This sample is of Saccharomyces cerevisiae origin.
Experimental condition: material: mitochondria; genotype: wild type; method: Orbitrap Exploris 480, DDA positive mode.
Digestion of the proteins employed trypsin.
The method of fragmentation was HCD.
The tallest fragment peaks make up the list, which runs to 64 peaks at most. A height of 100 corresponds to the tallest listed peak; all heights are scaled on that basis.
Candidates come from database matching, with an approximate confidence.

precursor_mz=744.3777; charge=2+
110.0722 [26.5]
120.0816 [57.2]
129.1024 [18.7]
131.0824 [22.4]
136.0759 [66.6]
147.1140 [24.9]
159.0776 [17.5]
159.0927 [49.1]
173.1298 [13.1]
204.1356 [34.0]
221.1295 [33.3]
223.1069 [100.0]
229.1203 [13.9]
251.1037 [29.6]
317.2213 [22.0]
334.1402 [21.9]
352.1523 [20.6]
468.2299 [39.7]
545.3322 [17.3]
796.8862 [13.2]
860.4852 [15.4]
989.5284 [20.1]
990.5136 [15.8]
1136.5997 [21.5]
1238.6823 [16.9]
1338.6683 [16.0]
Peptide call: SYTFEDSLDLLGK
Confidence in the match: 0.90
Modifications: none; Elemental formula: C67H102N14O24; Calculated mass: 1486.7191 Da; Cleavages seen: 8 of 12; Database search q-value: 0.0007; Measured neutral mass: 1486.741 Da; Stretches of unproven order: S1-Y2, D6-L8, D9-L10
Peak assignments: imm F 120.0816, y1-H2O 129.1024, imm Y 136.0759, y1 147.1140, y2 204.1356, a2 223.1069, internal LD 229.1203, b2 251.1037, y3 317.2213, b3-H2O 334.1402, b3 352.1523, y5 545.3322, y8 860.4852, y9 989.5284, y10 1136.5997